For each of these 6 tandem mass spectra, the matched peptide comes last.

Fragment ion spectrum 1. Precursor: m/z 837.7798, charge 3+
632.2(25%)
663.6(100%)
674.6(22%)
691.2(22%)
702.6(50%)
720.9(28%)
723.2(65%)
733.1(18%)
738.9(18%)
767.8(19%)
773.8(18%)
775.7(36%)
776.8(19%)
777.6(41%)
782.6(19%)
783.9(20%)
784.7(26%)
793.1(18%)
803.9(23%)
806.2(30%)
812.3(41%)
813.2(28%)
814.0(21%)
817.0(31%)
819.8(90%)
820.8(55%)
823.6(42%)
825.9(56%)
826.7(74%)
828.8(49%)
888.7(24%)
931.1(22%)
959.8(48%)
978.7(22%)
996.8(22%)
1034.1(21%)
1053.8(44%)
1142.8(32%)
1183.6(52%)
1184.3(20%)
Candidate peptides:
1) VVTQEPTTSPVDGQIALTDLEAVK 90%
Fragment assignments:
674.6 → y_6
775.7 → y_7
776.8 → y_7+i
803.9 → b_16-H2O^2
828.8 → y_16^2
888.7 → y_8
959.8 → y_9
1183.6 → b_23^2

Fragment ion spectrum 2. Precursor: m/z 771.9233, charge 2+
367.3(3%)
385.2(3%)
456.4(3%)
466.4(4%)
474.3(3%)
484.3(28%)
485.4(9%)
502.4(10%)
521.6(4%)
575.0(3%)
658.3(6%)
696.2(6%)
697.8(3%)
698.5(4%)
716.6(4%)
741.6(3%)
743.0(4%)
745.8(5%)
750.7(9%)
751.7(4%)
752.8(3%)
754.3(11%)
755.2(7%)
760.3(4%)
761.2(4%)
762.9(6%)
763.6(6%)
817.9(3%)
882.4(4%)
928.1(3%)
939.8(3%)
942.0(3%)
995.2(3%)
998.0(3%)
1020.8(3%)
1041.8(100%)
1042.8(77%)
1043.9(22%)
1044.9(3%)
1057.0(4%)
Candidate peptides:
1) DLSSVPDIESVIIR 90%
Fragment assignments:
385.2 → b_4-H2O
474.3 → a_5
484.3 → b_5-H2O
485.4 → b_5-H2O+i
502.4 → b_5
521.6 → y_9^2
698.5 → y_6-H2O
716.6 → y_6
1041.8 → y_9
1042.8 → y_9+i

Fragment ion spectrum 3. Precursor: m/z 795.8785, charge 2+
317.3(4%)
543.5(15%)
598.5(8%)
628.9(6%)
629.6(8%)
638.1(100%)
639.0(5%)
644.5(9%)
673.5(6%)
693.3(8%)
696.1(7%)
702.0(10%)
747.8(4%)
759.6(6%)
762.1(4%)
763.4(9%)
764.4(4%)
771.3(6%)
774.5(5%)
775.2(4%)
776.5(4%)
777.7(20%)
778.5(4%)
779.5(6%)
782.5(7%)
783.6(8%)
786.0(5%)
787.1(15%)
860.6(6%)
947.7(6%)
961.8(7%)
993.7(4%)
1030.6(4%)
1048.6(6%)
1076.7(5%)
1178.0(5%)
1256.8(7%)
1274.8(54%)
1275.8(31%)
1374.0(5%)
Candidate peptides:
1) STGAPTDTTDTPVEAK 99%
Fragment assignments:
317.3 → b_4
543.5 → y_5
628.9 → y_12-H2O^2
638.1 → y_12^2
644.5 → y_6
673.5 → y_13^2
693.3 → y_14-H2O^2
702.0 → y_14^2
759.6 → y_7
787.1 → precursor-H2O^2
860.6 → y_8
947.7 → b_10
961.8 → y_9
1030.6 → b_11-H2O
1048.6 → b_11
1076.7 → y_10
1256.8 → y_12-H2O
1274.8 → y_12
1275.8 → y_12+i

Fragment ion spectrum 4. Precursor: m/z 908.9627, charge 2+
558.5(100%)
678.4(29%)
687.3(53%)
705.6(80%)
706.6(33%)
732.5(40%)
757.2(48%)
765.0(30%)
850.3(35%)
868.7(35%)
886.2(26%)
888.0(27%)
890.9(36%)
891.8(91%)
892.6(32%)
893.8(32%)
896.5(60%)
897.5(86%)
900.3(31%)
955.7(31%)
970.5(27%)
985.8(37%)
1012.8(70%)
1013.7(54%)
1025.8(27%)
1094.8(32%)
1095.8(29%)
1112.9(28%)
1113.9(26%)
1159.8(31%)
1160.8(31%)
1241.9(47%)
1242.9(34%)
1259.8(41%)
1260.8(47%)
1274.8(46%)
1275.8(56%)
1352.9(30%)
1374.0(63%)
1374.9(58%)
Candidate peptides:
1) GVTSVVDFGSYFPGGSIK 90%
Fragment assignments:
558.5 → y_6
705.6 → y_7
706.6 → y_7+i
868.7 → y_8
900.3 → precursor-H2O^2
955.7 → y_9
1012.8 → y_10
1013.7 → y_10+i
1112.9 → b_11
1159.8 → y_11
1259.8 → b_12
1274.8 → y_12
1374.0 → y_13
1374.9 → y_13+i

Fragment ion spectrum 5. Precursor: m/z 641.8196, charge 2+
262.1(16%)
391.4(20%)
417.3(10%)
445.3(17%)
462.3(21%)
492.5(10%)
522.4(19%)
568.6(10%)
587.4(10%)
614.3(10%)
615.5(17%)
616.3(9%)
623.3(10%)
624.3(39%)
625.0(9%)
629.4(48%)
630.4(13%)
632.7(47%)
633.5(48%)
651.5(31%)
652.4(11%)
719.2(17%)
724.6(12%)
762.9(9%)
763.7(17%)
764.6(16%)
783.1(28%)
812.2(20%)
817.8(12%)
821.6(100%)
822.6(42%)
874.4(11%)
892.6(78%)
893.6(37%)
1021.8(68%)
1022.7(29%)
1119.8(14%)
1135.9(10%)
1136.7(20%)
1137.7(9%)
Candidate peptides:
1) FNEAGLEEFVK 99%
Fragment assignments:
391.4 → b_3
445.3 → b_4-NH3
462.3 → b_4
522.4 → y_4
568.6 → y_10^2
615.5 → b_6-NH3
632.7 → precursor-H2O^2
651.5 → y_5
652.4 → y_5+i
764.6 → y_6
821.6 → y_7
822.6 → y_7+i
892.6 → y_8
893.6 → y_8+i
1021.8 → y_9
1022.7 → y_9+i
1136.7 → b_10
1137.7 → b_10+i

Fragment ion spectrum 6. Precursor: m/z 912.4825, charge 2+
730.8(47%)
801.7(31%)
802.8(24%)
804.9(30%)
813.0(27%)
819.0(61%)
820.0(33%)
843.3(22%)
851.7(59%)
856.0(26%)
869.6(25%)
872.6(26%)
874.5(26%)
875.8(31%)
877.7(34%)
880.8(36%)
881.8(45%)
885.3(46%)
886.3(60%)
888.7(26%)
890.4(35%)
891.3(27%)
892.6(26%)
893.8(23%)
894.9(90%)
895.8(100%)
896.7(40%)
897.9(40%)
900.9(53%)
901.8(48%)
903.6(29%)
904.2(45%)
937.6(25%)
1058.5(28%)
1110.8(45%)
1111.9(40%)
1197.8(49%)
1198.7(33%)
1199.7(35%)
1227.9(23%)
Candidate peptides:
1) LTADIISHTAFGSSYLK 90%
Fragment assignments:
801.7 → y_7
851.7 → b_8
872.6 → y_8
903.6 → precursor-H2O^2
1110.8 → y_10
1111.9 → y_10+i
1197.8 → y_11
1198.7 → y_11+i
1227.9 → b_12

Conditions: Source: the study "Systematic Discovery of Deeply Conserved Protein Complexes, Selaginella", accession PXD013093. Derived from Selaginella moellendorffii. Protease for the digest: trypsin. MS used: Orbitrap Fusion Lumos. Low-resolution MS/MS; allow 0.5 m/z on fragment masses.